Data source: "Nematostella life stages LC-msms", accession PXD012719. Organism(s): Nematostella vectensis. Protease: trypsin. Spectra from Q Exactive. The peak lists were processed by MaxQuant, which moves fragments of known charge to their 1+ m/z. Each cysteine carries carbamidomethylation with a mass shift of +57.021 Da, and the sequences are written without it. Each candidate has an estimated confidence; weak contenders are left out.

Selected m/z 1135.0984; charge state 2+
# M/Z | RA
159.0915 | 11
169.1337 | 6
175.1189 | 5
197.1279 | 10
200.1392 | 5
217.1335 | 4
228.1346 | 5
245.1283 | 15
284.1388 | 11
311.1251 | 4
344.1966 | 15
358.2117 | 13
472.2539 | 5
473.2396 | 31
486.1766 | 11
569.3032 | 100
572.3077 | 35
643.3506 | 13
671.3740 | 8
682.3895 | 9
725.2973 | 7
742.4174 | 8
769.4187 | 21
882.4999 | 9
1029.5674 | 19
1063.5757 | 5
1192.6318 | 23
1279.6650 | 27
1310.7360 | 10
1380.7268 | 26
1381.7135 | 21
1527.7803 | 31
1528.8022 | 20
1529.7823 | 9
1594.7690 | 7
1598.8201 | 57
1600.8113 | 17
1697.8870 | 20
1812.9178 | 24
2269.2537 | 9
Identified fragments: y1+ 175.1189, y4+ 472.2539, y5+ 569.3032, y6+ 682.3895, y7+ 769.4187, y8+ 882.4999, y9+ 1029.5674, y10+ 1192.6318, y11+ 1279.6650, y13+ 1527.7803, y14+ 1598.8201, y15+ 1697.8870, y16+ 1812.9178, b2+ 197.1279, b3+ 344.1966, b5+ 572.3077, b6+ 671.3740, b7+ 742.4174, a2+ 169.1337, internal PF-CO 217.1335, internal PF 245.1283, internal PFL 358.2117, internal PFLD 473.2396
Rank 1: VPFLDVAFTSYFLSLPPAER
Estimated probability: 0.99
Other possibilities: n/a
Modified residues: none
Chemical formula: C110H161N23O29
Precursor error: -0.4 ppm
Matched intensity: 72%
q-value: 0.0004
Measured neutral mass: 2268.182 Da